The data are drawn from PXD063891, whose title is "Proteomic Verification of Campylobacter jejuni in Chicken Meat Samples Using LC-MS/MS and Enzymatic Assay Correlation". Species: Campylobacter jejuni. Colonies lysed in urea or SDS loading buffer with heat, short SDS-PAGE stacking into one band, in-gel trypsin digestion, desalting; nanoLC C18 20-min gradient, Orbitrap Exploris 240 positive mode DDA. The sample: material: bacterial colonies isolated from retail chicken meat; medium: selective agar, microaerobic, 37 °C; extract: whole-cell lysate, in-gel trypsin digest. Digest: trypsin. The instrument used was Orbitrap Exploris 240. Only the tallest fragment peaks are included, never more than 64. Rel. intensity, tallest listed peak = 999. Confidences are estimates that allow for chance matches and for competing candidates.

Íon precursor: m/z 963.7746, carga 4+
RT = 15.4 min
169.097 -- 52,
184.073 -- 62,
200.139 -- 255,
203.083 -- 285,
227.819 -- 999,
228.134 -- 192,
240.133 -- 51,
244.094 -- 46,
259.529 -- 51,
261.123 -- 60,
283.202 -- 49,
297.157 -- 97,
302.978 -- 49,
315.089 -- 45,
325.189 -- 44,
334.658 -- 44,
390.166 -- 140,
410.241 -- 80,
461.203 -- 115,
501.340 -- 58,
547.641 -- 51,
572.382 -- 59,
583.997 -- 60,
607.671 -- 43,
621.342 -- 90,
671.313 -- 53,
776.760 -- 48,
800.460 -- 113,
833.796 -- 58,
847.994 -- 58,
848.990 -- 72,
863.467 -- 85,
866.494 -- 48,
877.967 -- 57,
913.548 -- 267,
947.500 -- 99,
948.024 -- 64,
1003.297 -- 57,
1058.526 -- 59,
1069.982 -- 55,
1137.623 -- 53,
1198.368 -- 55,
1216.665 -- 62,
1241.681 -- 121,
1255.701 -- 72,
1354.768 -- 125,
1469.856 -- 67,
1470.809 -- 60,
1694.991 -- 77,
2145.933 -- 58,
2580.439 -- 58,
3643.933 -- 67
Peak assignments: 501.340 y5+ | 572.382 y6+ +A | 800.460 y8+ +NN | 913.548 y9+ +I | 1255.701 y12+ +DNI | 1470.809 y14+ +SQ | 228.134 b2+ +NI | 1241.681 b11+ | 621.342 b11++ | 1354.768 b12+ +I | 1694.991 b15+ +LNL | 847.994 b15++ | 297.157 b3-H2O+ | 410.241 b4-H2O+ | 200.139 a2+ | 325.189 internal-NLP | 390.166 internal-PYE | 461.203 internal-PYEA
Peptide: NISLLNTLEKDILNLPYEALNSQDNIINNAGAILK
Probability: 90%
Modifications: none
Theoretical neutral mass: 3851.0680 Da
Error: +0.3 ppm
Intensity explained: 39%
Cleavages seen: 10 of 34
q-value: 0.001
Observed mass: 3851.069 Da
Residues the ladder does not order: N1-I2, S3-D11, L13-L15, P16-N21, S22-Q23, D24-I26, G31-K35